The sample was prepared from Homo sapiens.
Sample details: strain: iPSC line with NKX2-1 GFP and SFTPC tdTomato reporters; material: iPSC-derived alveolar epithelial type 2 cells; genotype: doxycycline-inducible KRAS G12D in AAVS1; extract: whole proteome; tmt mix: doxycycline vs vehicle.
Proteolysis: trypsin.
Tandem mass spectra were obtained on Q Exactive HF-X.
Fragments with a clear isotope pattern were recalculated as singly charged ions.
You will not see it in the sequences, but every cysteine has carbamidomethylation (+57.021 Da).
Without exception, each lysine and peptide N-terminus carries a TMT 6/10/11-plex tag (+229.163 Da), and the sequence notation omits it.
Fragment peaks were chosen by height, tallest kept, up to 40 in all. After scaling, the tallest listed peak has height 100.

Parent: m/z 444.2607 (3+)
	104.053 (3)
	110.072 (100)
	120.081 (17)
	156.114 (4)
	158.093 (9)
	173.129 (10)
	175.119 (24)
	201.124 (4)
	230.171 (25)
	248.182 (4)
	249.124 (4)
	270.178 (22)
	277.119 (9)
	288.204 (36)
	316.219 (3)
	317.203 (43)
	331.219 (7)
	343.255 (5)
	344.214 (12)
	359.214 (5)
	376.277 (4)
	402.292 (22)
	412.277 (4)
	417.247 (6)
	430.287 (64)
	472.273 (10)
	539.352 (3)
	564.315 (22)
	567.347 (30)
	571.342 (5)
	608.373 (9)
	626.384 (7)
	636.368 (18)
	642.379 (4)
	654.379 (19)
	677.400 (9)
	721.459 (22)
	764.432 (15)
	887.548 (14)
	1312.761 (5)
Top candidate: SLHSLFELR, probability 0.99
Formula: C58[13C]4H100N15[15N]O16 | Monoisotopic mass: 1329.7608 Da | Observed mass: 1329.760 Da | Cleavage: one end was not made by the enzyme
Identified fragments: 110.072 imm H; 430.287 b2; 317.203 b1; 288.204 y2; 567.347 b3; 230.171 cleaved tag; 175.119 y1; 564.315 y4; 402.292 a2; 654.379 b4; 636.368 b4-H2O; 120.081 imm F; 764.432 y6; 173.129 SL-CO internal; 677.400 y5; 277.119 FE internal; 158.093 y1-NH3; 626.384 a4; 417.247 y3; 412.277 b2-H2O; 201.124 SL internal; 249.124 FE-CO internal; 539.352 a3